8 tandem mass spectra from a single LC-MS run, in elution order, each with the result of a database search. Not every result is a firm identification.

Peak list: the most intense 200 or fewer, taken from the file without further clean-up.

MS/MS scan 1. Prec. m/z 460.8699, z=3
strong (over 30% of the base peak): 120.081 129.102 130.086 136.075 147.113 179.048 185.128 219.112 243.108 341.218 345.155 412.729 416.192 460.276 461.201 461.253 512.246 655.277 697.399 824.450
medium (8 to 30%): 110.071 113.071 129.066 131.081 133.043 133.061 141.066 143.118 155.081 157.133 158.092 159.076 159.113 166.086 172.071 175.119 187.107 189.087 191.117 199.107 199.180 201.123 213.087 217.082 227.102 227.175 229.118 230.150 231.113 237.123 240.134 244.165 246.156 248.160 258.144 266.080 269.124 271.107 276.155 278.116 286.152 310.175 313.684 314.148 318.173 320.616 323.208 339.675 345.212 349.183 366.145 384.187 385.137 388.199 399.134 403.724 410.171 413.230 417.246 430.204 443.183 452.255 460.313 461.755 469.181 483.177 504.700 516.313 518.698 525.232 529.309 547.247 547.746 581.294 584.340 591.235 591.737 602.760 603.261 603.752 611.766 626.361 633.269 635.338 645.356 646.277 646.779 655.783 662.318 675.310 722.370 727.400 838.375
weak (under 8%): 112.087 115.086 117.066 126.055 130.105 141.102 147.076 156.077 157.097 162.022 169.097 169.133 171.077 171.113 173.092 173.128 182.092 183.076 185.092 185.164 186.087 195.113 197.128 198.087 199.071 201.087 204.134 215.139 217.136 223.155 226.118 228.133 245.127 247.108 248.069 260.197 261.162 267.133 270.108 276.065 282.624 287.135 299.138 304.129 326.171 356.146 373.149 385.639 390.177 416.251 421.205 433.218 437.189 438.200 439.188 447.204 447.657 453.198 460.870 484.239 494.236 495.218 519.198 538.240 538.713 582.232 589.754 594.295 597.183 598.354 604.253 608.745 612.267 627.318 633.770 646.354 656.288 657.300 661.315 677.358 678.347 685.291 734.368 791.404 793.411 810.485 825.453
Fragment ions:
* 147.11 = y1 +K
* 248.16 = y2 +T
* 345.21 = y3 +P
* 416.25 = y4 +A
* 584.34 = y6 +PA
* 447.20 = y9++ +AAE(ca)
* 547.25 = y11++ +AE
* 611.77 = y12++ +E
* 655.28 = y13++ +S
* 437.19 = y13+++
* 159.08 = b2 +AS
* 129.10 = y1-H2O
* 130.09 = y1-NH3
* 230.15 = y2-H2O
* 438.20 = y9-H2O++
* 538.24 = y11-H2O++
* 602.76 = y12-H2O++
* 646.28 = y13-H2O++
* 141.07 = b2-H2O
* 270.11 = b3-H2O
* 131.08 = a2
* 460.87 = parent+++
* 130.11 = y1-H2O 13C
* 547.75 = y11++ 13C
* 603.26 = y12-H2O++ 13C
* 612.27 = y12++ 13C
* 646.78 = y13-H2O++ 13C
* 655.78 = y13++ 13C
* 656.29 = y13++ 13C2
Top hit: ASEAEAAEPAAPTK and a calcium ion in place of two protons (+37.947 Da), position not fixed by the fragments
Match probability: 90%
Protein match: Brain acid soluble protein 1 (BASP1, P80724)

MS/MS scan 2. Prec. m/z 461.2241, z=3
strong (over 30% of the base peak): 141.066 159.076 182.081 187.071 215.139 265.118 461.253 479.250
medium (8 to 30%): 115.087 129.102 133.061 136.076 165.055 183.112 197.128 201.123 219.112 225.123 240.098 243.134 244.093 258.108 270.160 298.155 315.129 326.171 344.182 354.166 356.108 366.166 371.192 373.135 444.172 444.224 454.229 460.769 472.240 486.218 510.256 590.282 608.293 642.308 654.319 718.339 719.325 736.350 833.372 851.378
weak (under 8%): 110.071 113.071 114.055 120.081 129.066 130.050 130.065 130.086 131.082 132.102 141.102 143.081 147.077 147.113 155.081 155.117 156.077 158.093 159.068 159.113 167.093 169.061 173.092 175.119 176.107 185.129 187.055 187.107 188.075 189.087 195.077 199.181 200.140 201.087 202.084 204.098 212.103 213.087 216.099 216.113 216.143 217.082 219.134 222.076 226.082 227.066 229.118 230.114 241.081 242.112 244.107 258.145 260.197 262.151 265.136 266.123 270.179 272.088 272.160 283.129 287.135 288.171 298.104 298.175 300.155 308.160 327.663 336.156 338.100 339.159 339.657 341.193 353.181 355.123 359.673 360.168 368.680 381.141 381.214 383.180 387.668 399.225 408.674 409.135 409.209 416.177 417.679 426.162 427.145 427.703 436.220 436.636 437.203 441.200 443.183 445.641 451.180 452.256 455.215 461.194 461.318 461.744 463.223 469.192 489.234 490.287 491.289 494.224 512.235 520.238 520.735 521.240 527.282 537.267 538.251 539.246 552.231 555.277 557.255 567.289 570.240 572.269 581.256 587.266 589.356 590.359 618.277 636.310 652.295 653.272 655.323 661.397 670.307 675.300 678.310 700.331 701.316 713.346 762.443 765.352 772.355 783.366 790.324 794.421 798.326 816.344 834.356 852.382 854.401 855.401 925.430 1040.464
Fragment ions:
* 147.11 = y1 +K
* 341.19 = y2 +H(cam)
* 567.29 = y4 +PE
* 654.32 = y5 +S
* 327.66 = y5++
* 783.37 = y6 +E
* 854.40 = y7 +A
* 427.70 = y7++
* 925.43 = y8 +A
* 463.22 = y8++
* 1040.46 = y9 +D
* 229.12 = b2 +EV
* 618.28 = b11++
* 129.10 = y1-H2O
* 130.09 = y1-NH3
* 636.31 = y5-H2O
* 765.35 = y6-H2O
* 383.18 = y6-H2O++
* 510.26 = b5-H2O
* 201.12 = a2
* 110.07 = imm(H)
* 655.32 = y5 13C
* 855.40 = y7 13C
Top hit: EVIDAAESPEH(cam)K
Match probability: 40%

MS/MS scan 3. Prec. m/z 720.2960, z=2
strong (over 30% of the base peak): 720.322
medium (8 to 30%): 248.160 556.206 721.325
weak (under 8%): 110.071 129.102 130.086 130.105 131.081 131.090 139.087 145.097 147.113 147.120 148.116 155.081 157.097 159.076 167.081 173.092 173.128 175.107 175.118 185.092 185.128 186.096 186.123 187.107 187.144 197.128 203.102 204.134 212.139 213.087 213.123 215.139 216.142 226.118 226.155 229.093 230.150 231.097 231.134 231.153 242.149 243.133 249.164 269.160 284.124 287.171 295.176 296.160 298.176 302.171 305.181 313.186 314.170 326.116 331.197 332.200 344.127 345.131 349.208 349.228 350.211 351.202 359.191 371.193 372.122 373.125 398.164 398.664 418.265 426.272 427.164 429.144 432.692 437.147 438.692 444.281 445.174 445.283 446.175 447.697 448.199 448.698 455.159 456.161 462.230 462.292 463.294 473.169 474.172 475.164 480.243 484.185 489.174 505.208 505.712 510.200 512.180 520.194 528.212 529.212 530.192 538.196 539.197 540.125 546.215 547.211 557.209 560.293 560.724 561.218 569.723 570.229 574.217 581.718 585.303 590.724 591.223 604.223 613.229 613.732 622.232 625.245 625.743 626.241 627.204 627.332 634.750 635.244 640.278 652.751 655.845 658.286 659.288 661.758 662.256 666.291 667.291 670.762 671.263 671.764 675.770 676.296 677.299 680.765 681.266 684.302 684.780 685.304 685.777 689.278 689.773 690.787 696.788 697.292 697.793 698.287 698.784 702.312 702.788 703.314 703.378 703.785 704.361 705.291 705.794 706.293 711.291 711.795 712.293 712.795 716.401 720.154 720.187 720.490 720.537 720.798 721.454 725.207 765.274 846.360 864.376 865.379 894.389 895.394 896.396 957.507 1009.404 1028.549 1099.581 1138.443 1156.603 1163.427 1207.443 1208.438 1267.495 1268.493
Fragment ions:
* 215.14 = y2 +PV
* 302.17 = y3 +S
* 894.39 = y8
* 447.70 = y8++
* 1009.40 = y9 +D
* 505.21 = y9++
* 1267.50 = y11 +EE
* 684.78 = y12++ +T
* 173.09 = b2 +AT
* 569.72 = b10++
* 613.23 = b11++ +S
* 661.76 = b12++ +P
* 197.13 = y2-H2O
* 438.69 = y8-H2O++
* 560.72 = y10-H2O++
* 561.22 = y10-NH3++
* 675.77 = y12-H2O++
* 155.08 = b2-H2O
* 284.12 = b3-H2O
* 625.25 = b6-H2O
* 1207.44 = b11-H2O
* 1208.44 = b11-NH3
* 604.22 = b11-H2O++
* 652.75 = b12-H2O++
* 145.10 = a2
* 711.29 = parent-H2O++
* 216.14 = y2 13C
* 448.20 = y8++ 13C
* 448.70 = y8++ 13C2
* 505.71 = y9++ 13C
* 570.23 = b10++ 13C
* 613.73 = b11++ 13C
* 662.26 = b12++ 13C
* 711.80 = parent-H2O++ 13C
* 712.29 = parent-H2O++ 13C2
* 712.80 = parent-H2O++ 13C3
* 895.39 = y8 13C
* 896.40 = y8 13C2
* 1268.49 = y11 13C
Top hit: ATEEDPKEAESPV + a calcium ion in place of two protons (+37.947 Da) (site open)
Match probability: 35%

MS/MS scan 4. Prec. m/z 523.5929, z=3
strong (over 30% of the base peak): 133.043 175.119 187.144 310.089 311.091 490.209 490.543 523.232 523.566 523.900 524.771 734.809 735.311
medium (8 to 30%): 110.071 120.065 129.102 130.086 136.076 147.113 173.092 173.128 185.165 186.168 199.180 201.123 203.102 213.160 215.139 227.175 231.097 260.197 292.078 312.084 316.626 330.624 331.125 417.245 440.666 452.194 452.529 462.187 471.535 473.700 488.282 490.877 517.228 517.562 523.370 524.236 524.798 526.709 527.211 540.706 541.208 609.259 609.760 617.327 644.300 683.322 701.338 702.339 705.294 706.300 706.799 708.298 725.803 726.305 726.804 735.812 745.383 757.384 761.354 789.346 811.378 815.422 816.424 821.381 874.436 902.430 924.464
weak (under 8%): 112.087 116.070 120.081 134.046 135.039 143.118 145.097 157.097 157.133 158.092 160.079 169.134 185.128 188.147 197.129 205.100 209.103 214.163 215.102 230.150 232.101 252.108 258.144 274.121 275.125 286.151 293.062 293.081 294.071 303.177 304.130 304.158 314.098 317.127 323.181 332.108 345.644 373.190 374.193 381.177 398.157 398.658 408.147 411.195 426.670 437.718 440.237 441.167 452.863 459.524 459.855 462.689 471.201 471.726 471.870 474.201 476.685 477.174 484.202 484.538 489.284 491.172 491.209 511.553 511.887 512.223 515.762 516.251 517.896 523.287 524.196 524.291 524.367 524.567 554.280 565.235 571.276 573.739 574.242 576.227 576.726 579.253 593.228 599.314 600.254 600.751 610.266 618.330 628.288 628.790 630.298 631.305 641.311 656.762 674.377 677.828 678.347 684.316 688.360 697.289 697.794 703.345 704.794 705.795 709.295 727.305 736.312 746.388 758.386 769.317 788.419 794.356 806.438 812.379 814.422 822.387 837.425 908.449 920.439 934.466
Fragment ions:
* 175.12 = y1 +R
* 303.18 = y2 +Q
* 440.24 = y3 +H
* 554.28 = y4 +N
* 683.32 = y5 +E
* 811.38 = y6 +Q
* 924.46 = y7 +L
* 628.29 = y10++ +DDT
* 215.14 = b2 +TL
* 158.09 = y1-NH3
* 286.15 = y2-NH3
* 794.36 = y6-NH3
* 197.13 = b2-H2O
* 187.14 = a2
* 110.07 = imm(H)
* 112.09 = imm(R-NH3)
* 188.15 = a2 13C
* 628.79 = y10++ 13C
* 812.38 = y6 13C
Top hit: TLVDDTLQENHQR
Match probability: 95%
PTMs: none
Molecular formula: C64H105N21O25
Protein match: V-type proton ATPase subunit H (ATP6V1H, O46563)

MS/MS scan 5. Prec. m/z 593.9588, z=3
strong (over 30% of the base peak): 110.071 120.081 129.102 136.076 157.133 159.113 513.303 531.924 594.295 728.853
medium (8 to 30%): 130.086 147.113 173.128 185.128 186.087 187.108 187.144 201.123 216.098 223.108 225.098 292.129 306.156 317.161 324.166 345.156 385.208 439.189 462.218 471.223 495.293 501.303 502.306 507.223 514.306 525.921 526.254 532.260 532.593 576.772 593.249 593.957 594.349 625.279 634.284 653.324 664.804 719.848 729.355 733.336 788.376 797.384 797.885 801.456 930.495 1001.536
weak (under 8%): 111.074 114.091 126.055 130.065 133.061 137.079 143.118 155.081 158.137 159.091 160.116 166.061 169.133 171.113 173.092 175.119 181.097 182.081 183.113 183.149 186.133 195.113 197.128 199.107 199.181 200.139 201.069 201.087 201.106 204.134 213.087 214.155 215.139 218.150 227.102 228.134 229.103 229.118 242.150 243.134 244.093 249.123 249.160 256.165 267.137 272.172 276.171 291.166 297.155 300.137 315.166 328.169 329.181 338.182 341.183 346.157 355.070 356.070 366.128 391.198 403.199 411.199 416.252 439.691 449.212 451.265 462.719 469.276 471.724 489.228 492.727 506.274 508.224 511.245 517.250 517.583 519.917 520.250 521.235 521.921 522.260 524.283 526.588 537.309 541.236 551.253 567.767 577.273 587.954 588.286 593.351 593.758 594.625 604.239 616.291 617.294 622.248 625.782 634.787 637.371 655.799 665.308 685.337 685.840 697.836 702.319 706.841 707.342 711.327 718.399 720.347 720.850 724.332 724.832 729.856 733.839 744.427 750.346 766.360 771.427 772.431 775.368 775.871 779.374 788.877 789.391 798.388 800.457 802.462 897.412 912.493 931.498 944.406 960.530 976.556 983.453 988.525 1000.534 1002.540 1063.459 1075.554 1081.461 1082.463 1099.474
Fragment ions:
* 147.11 = y1 +K
* 218.15 = y2 +A
* 416.25 = y4 +PT
* 513.30 = y5 +P
* 685.34 = y12++
* 728.85 = y13++ +S
* 797.38 = y14++ +H
* 531.92 = y14+++
* 187.11 = b2 +SV
* 324.17 = b3 +H
* 411.20 = b4 +S
* 524.28 = b5 +L
* 637.37 = b6 +I
* 439.19 = b8++ +SD(ca)
* 576.77 = b10++ +FK
* 634.28 = b11++ +D
* 129.10 = y1-H2O
* 130.09 = y1-NH3
* 200.14 = y2-H2O
* 201.12 = y2-NH3
* 495.29 = y5-H2O
* 719.85 = y13-H2O++
* 788.38 = y14-H2O++
* 306.16 = b3-H2O
* 506.27 = b5-H2O
* 567.77 = b10-H2O++
* 625.28 = b11-H2O++
* 159.11 = a2
* 587.95 = parent-H2O+++
* 593.96 = parent+++
* 338.18 = internal HSL
* 341.18 = internal KDP
* 391.20 = internal FKD
* 451.27 = internal HSLI
* 110.07 = imm(H)
* 120.08 = imm(F)
* 111.07 = imm(H) 13C
* 160.12 = a2 13C
* 439.69 = b8++ 13C
* 514.31 = y5 13C
* 532.26 = y14+++ 13C
* 532.59 = y14+++ 13C2
* 577.27 = b10++ 13C
* 588.29 = parent-H2O+++ 13C
* 625.78 = b11-H2O++ 13C
* 634.79 = b11++ 13C
* 685.84 = y12++ 13C
* 720.35 = y13-H2O++ 13C
* 720.85 = y13-H2O++ 13C2
* 729.36 = y13++ 13C
* 729.86 = y13++ 13C2
* 788.88 = y14-H2O++ 13C
* 797.89 = y14++ 13C
* 798.39 = y14++ 13C2
Top hit: SVHSLISDFKDPPTAK + a calcium ion in place of two protons (+37.947 Da) (site open)
Match probability: 90%
Protein match: Syntaxin-binding protein 1 (STXBP1, P61763)

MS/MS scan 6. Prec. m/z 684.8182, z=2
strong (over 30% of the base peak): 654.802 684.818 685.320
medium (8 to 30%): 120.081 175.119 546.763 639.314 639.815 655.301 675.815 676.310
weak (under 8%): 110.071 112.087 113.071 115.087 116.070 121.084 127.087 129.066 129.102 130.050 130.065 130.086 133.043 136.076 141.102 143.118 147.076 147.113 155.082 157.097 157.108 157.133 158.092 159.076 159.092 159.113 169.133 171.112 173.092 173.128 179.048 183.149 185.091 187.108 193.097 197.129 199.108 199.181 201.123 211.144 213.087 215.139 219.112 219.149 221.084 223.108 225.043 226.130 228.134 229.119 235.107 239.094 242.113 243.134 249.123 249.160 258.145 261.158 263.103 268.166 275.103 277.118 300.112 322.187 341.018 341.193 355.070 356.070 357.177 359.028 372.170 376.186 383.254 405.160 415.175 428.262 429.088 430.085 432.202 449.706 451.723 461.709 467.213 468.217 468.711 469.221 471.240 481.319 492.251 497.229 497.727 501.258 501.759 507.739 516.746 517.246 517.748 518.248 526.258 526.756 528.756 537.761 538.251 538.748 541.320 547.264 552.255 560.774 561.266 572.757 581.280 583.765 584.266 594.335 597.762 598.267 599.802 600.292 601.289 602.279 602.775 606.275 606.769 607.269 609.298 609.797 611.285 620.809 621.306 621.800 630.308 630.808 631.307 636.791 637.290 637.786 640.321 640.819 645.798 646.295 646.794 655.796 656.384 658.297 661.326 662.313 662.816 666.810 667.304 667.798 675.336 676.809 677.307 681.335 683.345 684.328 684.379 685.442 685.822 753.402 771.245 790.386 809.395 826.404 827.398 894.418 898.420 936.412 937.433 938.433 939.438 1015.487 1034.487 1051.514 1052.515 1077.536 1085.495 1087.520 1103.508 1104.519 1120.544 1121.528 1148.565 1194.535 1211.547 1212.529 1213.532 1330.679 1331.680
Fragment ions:
* 175.12 = y1 +R
* 432.20 = y3 +PC(cam)
* 461.71 = y7++
* 497.23 = y8++ +A
* 546.76 = y9++ +V
* 611.29 = y10++ +E
* 277.12 = b2 +FE
* 376.19 = b3 +V
* 937.43 = b8
* 1034.49 = b9 +P
* 157.11 = y1-H2O
* 158.09 = y1-NH3
* 415.18 = y3-NH3
* 537.76 = y9-H2O++
* 538.25 = y9-NH3++
* 602.28 = y10-H2O++
* 249.12 = a2
* 675.82 = parent-H2O++
* 676.31 = parent-NH3++
* 684.82 = parent++
* 112.09 = imm(R-NH3)
* 120.08 = imm(F)
* 133.04 = imm(C(cam))
* 121.08 = imm(F) 13C
* 497.73 = y8++ 13C
* 538.75 = y9-NH3++ 13C
* 547.26 = y9++ 13C
* 602.78 = y10-H2O++ 13C
* 676.81 = parent-NH3++ 13C
* 677.31 = parent-NH3++ 13C2
* 685.32 = parent++ 13C
* 685.82 = parent++ 13C2
* 938.43 = b8 13C
* 939.44 = b8 13C2
Top hit: FEVALLPEPC(cam)R and a calcium ion in place of two protons (+37.947 Da), position not fixed by the fragments
Match probability: 90%

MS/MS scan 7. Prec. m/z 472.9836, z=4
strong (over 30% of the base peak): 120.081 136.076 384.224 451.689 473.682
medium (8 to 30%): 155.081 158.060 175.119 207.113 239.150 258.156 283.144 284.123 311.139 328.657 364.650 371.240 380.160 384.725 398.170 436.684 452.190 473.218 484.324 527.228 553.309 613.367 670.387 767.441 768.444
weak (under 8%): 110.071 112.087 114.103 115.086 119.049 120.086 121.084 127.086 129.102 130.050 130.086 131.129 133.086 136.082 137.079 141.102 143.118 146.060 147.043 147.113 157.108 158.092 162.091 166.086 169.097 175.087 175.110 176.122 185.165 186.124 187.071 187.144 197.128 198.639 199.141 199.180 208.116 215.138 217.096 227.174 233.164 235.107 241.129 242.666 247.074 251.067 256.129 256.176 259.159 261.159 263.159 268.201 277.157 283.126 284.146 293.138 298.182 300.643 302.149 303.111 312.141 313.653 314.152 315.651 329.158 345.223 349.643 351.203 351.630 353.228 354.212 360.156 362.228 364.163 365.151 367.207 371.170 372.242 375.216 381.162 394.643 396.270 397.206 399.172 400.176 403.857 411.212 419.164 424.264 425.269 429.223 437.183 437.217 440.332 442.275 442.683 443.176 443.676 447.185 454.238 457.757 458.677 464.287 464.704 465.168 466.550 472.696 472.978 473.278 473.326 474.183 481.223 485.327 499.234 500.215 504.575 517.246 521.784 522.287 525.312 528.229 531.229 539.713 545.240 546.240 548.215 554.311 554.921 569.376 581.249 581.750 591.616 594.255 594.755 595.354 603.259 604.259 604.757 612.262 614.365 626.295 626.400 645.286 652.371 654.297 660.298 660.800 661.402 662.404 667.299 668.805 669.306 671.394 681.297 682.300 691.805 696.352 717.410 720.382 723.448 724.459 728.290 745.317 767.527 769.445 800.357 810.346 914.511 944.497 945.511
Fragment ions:
* 147.11 = y1 +K
* 351.20 = y3 +GF
* 464.29 = y4 +I
* 652.37 = y6 +ST
* 612.26 = y10++
* 668.81 = y11++ +L
* 256.18 = b2 +VR
* 353.23 = b3 +P
* 424.26 = b4 +A
* 553.31 = b5 +E
* 277.16 = b5++
* 481.22 = b8++ +LE(ca)Q
* 129.10 = y1-H2O
* 130.09 = y1-NH3
* 603.26 = y10-H2O++
* 660.30 = y11-NH3++
* 239.15 = b2-NH3
* 120.08 = b2-NH3++
* 396.27 = a4
* 525.31 = a5
* 112.09 = imm(R-NH3)
* 425.27 = b4 13C
* 554.31 = b5 13C
* 660.80 = y11-NH3++ 13C
* 669.31 = y11++ 13C
Top hit: VRPAELEQFESTIGFK and a calcium ion in place of two protons (+37.947 Da), position not fixed by the fragments
Match probability: 40%

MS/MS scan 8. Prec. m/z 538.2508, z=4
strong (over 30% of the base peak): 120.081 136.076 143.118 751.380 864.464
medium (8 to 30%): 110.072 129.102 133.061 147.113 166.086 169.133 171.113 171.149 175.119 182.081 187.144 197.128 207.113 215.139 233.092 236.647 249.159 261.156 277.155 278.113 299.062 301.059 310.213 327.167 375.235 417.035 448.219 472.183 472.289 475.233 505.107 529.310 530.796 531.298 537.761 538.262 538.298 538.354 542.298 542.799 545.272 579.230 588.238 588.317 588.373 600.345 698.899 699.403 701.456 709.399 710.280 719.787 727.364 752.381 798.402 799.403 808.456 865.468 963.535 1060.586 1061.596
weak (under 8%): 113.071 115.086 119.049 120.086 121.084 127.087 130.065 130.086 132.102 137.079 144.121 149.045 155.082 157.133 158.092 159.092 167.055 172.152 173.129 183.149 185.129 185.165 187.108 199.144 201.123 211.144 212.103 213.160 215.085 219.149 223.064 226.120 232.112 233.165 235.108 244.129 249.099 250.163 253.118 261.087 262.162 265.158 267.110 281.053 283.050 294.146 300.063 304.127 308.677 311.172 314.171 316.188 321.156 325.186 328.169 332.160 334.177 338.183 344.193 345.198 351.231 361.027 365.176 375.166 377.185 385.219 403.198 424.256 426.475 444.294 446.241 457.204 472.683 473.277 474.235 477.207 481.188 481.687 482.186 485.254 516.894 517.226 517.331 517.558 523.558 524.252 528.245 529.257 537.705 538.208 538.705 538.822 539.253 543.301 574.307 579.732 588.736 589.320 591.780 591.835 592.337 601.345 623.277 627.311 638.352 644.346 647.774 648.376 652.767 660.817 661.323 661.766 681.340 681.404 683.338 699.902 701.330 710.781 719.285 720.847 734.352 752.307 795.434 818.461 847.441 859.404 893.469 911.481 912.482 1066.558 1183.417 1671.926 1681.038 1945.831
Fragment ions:
* 175.12 = y1 +R
* 375.24 = y3 +SI
* 472.29 = y4 +P
* 236.65 = y4++
* 529.31 = y5 +G
* 265.16 = y5++
* 600.35 = y6 +A
* 267.11 = b2 +EH
* 481.19 = b8++
* 588.24 = b10++ +VD
* 661.77 = b11++ +F
* 719.29 = b12++ +D
* 158.09 = y1-NH3
* 249.10 = b2-H2O
* 477.21 = b4-NH3
* 472.18 = b8-H2O++
* 579.23 = b10-H2O++
* 652.77 = b11-H2O++
* 710.28 = b12-H2O++
* 110.07 = imm(H)
* 120.08 = imm(F)
* 121.08 = imm(F) 13C
* 472.68 = b8-H2O++ 13C
* 481.69 = b8++ 13C
* 482.19 = b8++ 13C2
* 579.73 = b10-H2O++ 13C
* 588.74 = b10++ 13C
* 601.35 = y6 13C
* 710.78 = b12-H2O++ 13C
* 719.79 = b12++ 13C
Top hit: EHINLGC(cam)DVDFDIAGPSIR + a sodium ion in place of a proton (+21.982 Da) (site open)
Match probability: 90%
Protein match: Non-selective voltage-gated ion channel VDAC1 (VDAC1, P45879)

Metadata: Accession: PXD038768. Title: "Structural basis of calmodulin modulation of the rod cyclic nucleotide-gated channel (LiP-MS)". This sample is of Bos taurus origin. Experimental condition: material: rod outer segment membranes. Protease used: trypsin. Fragmentation: HCD; instrument: Orbitrap Exploris 480.